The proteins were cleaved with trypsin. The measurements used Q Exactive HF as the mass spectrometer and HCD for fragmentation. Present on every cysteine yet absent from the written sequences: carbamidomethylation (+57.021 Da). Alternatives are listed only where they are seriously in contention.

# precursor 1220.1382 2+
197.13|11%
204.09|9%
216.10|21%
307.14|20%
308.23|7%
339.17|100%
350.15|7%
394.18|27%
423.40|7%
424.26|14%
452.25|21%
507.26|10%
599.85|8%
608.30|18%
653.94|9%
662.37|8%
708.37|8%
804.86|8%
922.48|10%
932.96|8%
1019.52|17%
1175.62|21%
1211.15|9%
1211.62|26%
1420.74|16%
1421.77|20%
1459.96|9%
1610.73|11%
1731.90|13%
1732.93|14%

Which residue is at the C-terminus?
K = lysine.

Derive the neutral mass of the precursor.
It comes to 2438.262 Da, via (m/z − 1.00728) × 2.

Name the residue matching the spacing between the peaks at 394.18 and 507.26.
The gap is 113.08, which matches leucine or isoleucine (L/I), residue mass 113.08.

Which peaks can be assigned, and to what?
y2 307.14, y3 394.18, y4 507.26, y5 608.30, y10 1019.52, y11 1175.62, y17 1731.90, b3 339.17, b4 452.25, b6 708.37, b13 1420.74, a4 424.26, precursor-NH3^2 1211.62, QS internal 216.10

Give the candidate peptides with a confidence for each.
(pyro)-QVQLQQSGAELVRPGASVTLSCK 0.99

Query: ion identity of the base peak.
m/z 339.17: b3, the first 3 residues (QVQ), charge 1+.

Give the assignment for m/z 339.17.
m/z 339.17 is labelled b3, which refers to the first 3 residues (QVQ), charge 1+.